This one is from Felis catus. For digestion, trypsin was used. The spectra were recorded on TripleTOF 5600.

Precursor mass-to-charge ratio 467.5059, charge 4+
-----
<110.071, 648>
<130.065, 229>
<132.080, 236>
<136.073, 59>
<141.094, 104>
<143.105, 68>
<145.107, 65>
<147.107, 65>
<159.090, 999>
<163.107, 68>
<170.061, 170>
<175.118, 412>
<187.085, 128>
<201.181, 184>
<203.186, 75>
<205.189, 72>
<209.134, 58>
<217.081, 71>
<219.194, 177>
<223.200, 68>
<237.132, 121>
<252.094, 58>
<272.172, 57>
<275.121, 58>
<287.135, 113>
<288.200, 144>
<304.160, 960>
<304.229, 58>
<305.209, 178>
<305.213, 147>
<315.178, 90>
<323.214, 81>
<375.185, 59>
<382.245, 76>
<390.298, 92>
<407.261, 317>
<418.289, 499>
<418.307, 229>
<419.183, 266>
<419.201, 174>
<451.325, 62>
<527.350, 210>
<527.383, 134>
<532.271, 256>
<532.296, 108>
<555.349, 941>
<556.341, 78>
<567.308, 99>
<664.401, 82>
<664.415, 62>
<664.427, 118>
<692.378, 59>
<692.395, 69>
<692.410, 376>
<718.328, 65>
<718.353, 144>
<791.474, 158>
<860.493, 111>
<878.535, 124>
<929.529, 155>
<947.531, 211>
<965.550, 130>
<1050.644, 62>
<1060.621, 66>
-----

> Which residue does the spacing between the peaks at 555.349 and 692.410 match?
The spacing of 137.061 matches histidine (H), whose residue mass is 137.059.

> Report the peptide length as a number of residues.
13 amino acid residues.

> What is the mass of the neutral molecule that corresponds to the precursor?
1865.994 Da = 4 × (m/z − 1.00728).

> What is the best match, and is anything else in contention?
(+304.21)-LHHVSSLAWLDER
Conf.: 0.99

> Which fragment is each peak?
imm(H) = 110.071, imm(W) = 159.090, y1 = 175.118, int HV = 237.132, int HH = 275.121, y2-NH3 = 287.135, y2 = 304.160, whole tag = 305.209, a1 = 390.298, b1 = 418.289, y3 = 419.183, a2 = 527.350, y4 = 532.271, b2 = 555.349, a3 = 664.415, b3 = 692.410, y5 = 718.353, b4 = 791.474, b5-H2O = 860.493, b6-H2O = 947.531, b6 = 965.550, b7-H2O = 1060.621

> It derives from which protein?
WD repeat domain 1 (WDR1, A0ABI7ZXA9), residues 576 to 588.

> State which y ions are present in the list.
y1, y2, y3, y4 and y5.